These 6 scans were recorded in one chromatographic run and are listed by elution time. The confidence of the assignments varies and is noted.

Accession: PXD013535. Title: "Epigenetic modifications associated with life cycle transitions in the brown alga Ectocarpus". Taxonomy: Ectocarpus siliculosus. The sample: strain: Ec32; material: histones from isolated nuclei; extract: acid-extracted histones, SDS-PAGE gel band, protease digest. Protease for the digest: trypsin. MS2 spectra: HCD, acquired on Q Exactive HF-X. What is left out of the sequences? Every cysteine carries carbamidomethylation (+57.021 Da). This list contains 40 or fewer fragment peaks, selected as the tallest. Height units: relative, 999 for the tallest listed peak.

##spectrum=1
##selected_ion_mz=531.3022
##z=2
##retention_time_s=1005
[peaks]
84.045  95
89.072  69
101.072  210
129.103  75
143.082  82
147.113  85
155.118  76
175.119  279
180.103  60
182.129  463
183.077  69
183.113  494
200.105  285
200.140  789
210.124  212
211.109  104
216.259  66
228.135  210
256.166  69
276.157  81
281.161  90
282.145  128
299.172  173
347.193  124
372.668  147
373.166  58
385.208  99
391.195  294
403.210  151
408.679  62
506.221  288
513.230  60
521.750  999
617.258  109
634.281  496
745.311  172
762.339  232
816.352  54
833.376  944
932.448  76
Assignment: AAATAATAASKK - 60% or other - 40%
Annotation:
ion	m/z
y1	147.11
b2	143.08
y1-H2O	129.10
Likely also present: QVAQQDSER [z=2] - y1 175.12, b2 228.14, b3 299.17, y3 391.20, y4 506.22, y5 634.28, y6 762.34, y7 833.38, y8 932.45

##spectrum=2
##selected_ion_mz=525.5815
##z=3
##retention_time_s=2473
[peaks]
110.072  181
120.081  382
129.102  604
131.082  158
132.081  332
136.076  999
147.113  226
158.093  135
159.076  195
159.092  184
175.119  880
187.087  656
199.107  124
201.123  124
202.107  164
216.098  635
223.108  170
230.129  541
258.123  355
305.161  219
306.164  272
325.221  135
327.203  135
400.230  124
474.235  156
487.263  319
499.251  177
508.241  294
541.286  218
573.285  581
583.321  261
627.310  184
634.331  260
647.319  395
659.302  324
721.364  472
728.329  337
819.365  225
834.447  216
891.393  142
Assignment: AWGDPTKGDPM(+15.99)IDR - 90%
Annotation:
ion	m/z
y1	175.12
y5	647.32
y7	819.37
y8^2	474.24
y10^2	573.29
y12^2	659.30
b2	258.12
y1-NH3	158.09
y5-CH4SO	583.32
y10-CH4SO^2	541.29
y12-CH4SO^2	627.31
a2	230.13
int(PTK)	327.20
int(PTKGD)	499.25
imm W	159.09

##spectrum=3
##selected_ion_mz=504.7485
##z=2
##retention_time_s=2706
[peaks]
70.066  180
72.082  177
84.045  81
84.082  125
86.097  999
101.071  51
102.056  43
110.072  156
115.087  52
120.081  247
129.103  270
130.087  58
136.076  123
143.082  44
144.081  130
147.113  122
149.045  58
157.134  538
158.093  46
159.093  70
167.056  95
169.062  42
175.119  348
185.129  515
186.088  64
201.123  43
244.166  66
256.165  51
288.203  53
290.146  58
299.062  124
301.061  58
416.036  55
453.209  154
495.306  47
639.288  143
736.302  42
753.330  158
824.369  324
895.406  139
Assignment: LAANWYDR - 99%
Annotation:
ion	m/z
y1	175.12
y2	290.15
y3	453.21
y4	639.29
y5	753.33
y6	824.37
y7	895.41
b2	185.13
b3	256.17
y1-NH3	158.09
y5-NH3	736.30
a2	157.13
int(AA-CO)	115.09
int(AA)	143.08
int(AN)	186.09
imm L/I	86.10
imm Y	136.08
imm W	159.09

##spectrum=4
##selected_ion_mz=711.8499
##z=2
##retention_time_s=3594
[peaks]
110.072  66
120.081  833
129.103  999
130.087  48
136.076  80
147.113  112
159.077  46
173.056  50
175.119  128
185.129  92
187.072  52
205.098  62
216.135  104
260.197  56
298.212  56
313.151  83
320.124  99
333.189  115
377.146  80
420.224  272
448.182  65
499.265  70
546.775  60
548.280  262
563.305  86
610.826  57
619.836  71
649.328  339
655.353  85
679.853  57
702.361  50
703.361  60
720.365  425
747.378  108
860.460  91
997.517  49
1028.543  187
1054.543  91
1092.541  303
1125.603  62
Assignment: DSKPDSWM(+15.99)SLLK - 90%
Annotation:
ion	m/z
y1	147.11
y2	260.20
y9	1092.54
y9^2	546.78
y10^2	610.83
y1-H2O	129.10
y1-NH3	130.09
y9-CH4SO	1028.54
b3-H2O	313.15
precursor-CH4SO^2	679.85

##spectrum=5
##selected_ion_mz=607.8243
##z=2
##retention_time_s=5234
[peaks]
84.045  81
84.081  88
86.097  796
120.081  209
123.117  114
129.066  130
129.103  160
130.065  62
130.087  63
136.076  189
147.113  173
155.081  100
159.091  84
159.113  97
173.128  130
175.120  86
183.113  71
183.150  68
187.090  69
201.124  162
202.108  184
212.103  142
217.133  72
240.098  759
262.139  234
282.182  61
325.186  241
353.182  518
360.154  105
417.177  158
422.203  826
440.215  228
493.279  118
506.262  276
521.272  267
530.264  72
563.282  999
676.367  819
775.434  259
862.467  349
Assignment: (-17.03)-QQLSVLGPFDK - 99%
Annotation:
ion	m/z
y1	147.11
y2	262.14
y4	506.26
y5	563.28
y6	676.37
y7	775.43
y8	862.47
b2	240.10
b3	353.18
b4	440.22
y1-H2O	129.10
y1-NH3	130.09
b4-H2O	422.20
b5-H2O	521.27
a1	84.05
a2	212.10
a3	325.19
int(GP)	155.08
int(LS-CO)	173.13
int(LS-H2O)	183.11
int(LS)	201.12
int(PFD)	360.15
int(GPFD)	417.18
imm K-NH3	84.08
imm L/I	86.10
imm F	120.08

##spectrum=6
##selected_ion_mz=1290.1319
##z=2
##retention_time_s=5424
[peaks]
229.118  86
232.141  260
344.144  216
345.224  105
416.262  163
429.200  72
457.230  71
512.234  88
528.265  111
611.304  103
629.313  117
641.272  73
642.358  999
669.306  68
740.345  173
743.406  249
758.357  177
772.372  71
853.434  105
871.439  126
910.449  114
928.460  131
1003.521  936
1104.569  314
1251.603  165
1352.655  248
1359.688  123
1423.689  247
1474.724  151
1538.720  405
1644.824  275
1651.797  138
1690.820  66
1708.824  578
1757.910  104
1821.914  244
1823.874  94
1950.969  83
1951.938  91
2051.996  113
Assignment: VEDLATELGLDATM(+15.99)TPYTPEALGR - 99%
Annotation:
ion	m/z
y2	232.14
y3	345.22
y4	416.26
y6	642.36
y7	743.41
y9	1003.52
y10	1104.57
y11	1251.60
y12	1352.66
y13	1423.69
y14	1538.72
y15	1651.80
y16	1708.82
y17	1821.91
y19	2052.00
b2	229.12
b3	344.14
b4	457.23
b5	528.27
b6	629.31
b7	758.36
b8	871.44
b9	928.46
y13-CH4SO	1359.69
y14-CH4SO	1474.72
y16-CH4SO	1644.82
y16-H2O	1690.82
y17-CH4SO	1757.91
b6-H2O	611.30
b7-H2O	740.35
b8-H2O	853.43
b9-H2O	910.45
int(EDLA)	429.20